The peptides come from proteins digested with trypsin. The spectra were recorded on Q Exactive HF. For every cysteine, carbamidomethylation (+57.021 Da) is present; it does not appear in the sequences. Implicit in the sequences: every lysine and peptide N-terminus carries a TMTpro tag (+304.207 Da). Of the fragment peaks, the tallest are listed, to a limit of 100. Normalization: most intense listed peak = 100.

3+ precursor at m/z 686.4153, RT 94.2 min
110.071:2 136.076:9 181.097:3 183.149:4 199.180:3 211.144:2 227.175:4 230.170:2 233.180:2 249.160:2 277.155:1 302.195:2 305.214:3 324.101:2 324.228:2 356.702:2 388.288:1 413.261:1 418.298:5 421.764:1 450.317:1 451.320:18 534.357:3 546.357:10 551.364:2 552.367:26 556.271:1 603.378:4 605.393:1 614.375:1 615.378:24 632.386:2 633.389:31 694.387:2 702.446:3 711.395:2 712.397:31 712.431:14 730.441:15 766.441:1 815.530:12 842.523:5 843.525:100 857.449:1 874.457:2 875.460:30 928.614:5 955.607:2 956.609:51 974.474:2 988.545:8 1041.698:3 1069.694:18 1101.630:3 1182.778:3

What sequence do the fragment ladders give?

The neutral mass calculated from the precursor m/z 686.4153 and charge 3+ is 2056.224 Da.

y ladder as read from the C-terminus, with water plus a proton (19.018) as the base:
y1 451.320: +432.302 = K(+304.21)
y2 552.367: +101.047 = T
y3 712.397: +160.030 = C(+57.02)
y4 875.460: +163.063 = Y
y5 988.545: +113.085 = L/I
y6 1101.630: +113.085 = L/I
Taking the last y ion from MH+ leaves 955.60 = a gap that this step does not resolve

Reading the b ions from the N-terminus, with a proton (1.007) as the start:
b1 418.298: +417.291 = L/I with the terminal +304.21
b2 546.357: +128.059 = Q
b3 633.389: +87.032 = S
b4 730.441: +97.052 = P
b5 843.525: +113.084 = L/I
b6 956.609: +113.084 = L/I
b7 1069.694: +113.085 = L/I
b8 1182.778: +113.084 = L/I

With a calculated mass of 2056.225 Da, LQSPIILLYCTK is the matched peptide. The steps do not tell L from I, so the letters chosen there are not shown by the ladders.

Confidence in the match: 99%
Labelled peaks:
imm(Y) 136.076
internal PI-CO 183.149
internal II-CO 199.180
internal PI 211.144
internal II 227.175
internal LY-CO 249.160
internal LY 277.155
whole tag 305.214
internal YC 324.101
internal PII 324.228
y3(2+) 356.702
b1 418.298
y1 451.320
y2-H2O 534.357
b2 546.357
y2 552.367
a3 605.393
b3-H2O 615.378
b3 633.389
y3-H2O 694.387
a4 702.446
y3 712.397
b4-H2O 712.431
b4 730.441
a5 815.530
b5 843.525
y4-H2O 857.449
y4 875.460
a6 928.614
b6 956.609
y5 988.545
a7 1041.698
b7 1069.694
y6 1101.630
b8 1182.778